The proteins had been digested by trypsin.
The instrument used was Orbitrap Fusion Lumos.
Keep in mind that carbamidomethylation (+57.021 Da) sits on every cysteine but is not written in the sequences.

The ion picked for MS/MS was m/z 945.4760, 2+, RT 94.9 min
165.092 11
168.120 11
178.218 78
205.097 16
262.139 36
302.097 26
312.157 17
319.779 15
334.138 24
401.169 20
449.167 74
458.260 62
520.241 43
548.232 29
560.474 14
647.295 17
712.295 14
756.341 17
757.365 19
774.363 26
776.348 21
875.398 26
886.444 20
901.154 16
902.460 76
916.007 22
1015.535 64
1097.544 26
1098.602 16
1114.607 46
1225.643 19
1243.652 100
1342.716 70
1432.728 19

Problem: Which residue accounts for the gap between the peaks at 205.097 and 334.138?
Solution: The separation is 129.041, consistent with glutamate (E) at residue mass 129.043.

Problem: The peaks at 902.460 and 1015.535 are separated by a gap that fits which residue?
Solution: A difference of 113.075 is observed; it matches leucine or isoleucine (L/I), residue mass 113.084.

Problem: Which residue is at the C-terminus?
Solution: Residue: lysine (K).

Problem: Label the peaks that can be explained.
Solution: 205.10 b2, 262.14 y2, 302.10 internal-GED, 312.16 internal-PVD, 334.14 b3, 401.17 internal-GEDV, 449.17 b4, 458.26 y4, 520.24 a5, 548.23 b5, 647.30 b6, 756.34 y7-H2O, 774.36 y7, 776.35 b7, 902.46 y8, 1015.54 y9, 1114.61 y10, 1225.64 y11-H2O, 1243.65 y11, 1342.72 y12

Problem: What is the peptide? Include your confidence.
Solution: FGEDVVEVIKDSNPVDK 99%